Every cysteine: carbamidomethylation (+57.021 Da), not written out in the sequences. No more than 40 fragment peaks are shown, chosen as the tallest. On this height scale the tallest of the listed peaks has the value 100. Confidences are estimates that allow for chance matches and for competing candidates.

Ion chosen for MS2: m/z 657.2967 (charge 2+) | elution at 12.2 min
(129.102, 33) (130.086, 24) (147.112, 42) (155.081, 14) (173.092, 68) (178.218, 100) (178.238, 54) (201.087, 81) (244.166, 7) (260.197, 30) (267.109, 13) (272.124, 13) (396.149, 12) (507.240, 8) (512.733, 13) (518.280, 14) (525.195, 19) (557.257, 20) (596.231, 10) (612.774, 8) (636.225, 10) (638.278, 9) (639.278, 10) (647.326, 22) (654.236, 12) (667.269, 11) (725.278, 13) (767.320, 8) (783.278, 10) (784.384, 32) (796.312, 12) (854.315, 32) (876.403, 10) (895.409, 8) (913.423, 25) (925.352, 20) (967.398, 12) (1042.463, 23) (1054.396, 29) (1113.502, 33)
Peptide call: AEAEEHEEELK
P(correct): 99%
Modified residues: none
Error: +0.4 ppm
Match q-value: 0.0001
Measured neutral mass: 1312.579 Da
Assigned peaks: [(201.087, "b2"), (173.092, "a2"), (147.112, "y1"), (129.102, "y1-H2O"), (1113.502, "y9"), (784.384, "y6"), (260.197, "y2"), (1054.396, "b9"), (913.423, "y7"), (130.086, "y1-NH3"), (1042.463, "y8"), (647.326, "y5"), (925.352, "b8"), (557.257, "y9++"), (525.195, "int EEHE"), (518.280, "y4"), (272.124, "b3"), (512.733, "y8-H2O++"), (267.109, "int EH"), (396.149, "int EEH"), (796.312, "b7"), (667.269, "b6"), (612.774, "y10-H2O++"), (895.409, "y7-H2O")]

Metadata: Organism: Arabidopsis thaliana. Experimental condition: strain: Col-0; method: IP-MS, 140 min gradient, Orbitrap. The peptides result from digestion with trypsin. Fragmentation type: HCD.